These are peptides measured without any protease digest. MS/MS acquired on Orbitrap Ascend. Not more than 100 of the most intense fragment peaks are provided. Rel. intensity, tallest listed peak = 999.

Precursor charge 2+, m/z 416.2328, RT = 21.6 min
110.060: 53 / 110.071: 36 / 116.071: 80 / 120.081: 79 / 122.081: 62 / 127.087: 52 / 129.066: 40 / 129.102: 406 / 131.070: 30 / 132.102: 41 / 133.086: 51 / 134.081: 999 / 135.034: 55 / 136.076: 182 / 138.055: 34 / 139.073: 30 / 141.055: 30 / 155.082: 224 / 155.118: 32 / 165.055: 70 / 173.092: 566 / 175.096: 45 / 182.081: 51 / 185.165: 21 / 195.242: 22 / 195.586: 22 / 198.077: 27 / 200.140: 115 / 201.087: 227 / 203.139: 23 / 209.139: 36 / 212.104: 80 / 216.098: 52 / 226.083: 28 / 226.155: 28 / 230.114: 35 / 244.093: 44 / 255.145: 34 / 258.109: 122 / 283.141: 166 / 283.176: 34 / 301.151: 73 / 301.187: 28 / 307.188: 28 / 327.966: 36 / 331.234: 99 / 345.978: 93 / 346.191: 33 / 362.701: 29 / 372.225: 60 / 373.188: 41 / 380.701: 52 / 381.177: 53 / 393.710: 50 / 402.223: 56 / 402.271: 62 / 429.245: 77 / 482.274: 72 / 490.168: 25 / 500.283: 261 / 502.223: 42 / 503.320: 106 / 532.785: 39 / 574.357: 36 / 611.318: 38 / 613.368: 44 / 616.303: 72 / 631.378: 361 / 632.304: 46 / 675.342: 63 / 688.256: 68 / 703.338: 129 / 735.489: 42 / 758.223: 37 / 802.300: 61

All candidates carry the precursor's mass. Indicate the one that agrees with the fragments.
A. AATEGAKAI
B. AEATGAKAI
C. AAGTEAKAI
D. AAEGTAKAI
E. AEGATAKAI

Option E: AEGATAKAI. b and y ions matched in the spectrum: 4 for A, 6 for B, 5 for C, 5 for D and 9 for E.

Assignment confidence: 99%
Annotation:
mz,ion
132.102,y1
173.092,a2
201.087,b2
203.139,y2
230.114,a3
258.109,b3
283.176,int TAK-H2O
301.151,int GATA
301.187,int TAK
307.188,y7-H2O++
331.234,y3
372.225,int ATAK
402.271,y4
503.320,y5
574.357,y6
611.318,b7-H2O
613.368,y7-H2O
631.378,y7